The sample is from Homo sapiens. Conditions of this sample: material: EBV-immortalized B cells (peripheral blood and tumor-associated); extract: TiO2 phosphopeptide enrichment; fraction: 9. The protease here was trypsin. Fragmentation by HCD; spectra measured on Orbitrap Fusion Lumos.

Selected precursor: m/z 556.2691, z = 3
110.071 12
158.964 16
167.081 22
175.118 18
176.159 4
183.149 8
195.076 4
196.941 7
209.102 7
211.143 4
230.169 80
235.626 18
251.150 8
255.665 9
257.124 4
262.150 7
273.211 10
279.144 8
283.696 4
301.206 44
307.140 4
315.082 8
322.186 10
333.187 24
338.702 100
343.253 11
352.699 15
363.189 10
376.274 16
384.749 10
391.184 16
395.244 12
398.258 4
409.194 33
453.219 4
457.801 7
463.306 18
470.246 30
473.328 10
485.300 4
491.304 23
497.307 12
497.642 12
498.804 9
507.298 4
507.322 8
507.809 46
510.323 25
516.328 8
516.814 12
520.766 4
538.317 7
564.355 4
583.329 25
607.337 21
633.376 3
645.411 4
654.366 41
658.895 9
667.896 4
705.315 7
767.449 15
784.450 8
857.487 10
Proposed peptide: (+229.16)-APS(+79.97)AS(+79.97)PLALHASR
Confidence: 99%
Modifications: a TMT 6/10/11-plex tag on the N-terminus, phosphorylation on S3 and phosphorylation on S5 | Share of listed intensity explained: 37% | Bonds covered: 9 of 12 | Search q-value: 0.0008 | Species: Homo sapiens | Observed mass: 1665.785 Da
Fragment matches:
110.071 12 imm H
158.964 16 ?
167.081 22 ?
175.118 18 y1
176.159 4 ?
183.149 8 ?
195.076 4 ?
196.941 7 ?
209.102 7 ?
211.143 4 ?
230.169 80 intact tag
235.626 18 y4²⁺
251.150 8 ?
255.665 9 ?
257.124 4 ?
262.150 7 y2
273.211 10 a1
279.144 8 ?
283.696 4 ?
301.206 44 b1
307.140 4 ?
315.082 8 ?
322.186 10 int(ALH)
333.187 24 y3
338.702 100 ?
343.253 11 ?
352.699 15 ?
363.189 10 ?
376.274 16 ?
384.749 10 ?
391.184 16 ?
395.244 12 ?
398.258 4 b2
409.194 33 ?
453.219 4 y4-NH3
457.801 7 ?
463.306 18 ?
470.246 30 y4
473.328 10 ?
485.300 4 ?
491.304 23 ?
497.307 12 ?
497.642 12 ?
498.804 9 ?
507.298 4 ?
507.322 8 ?
507.809 46 ?
510.323 25 ?
516.328 8 ?
516.814 12 ?
520.766 4 ?
538.317 7 b4-H3PO4
564.355 4 ?
583.329 25 y5
607.337 21 ?
633.376 3 ?
645.411 4 ?
654.366 41 y6
658.895 9 ?
667.896 4 ?
705.315 7 b5-H3PO4
767.449 15 y7
784.450 8 ?
857.487 10 ?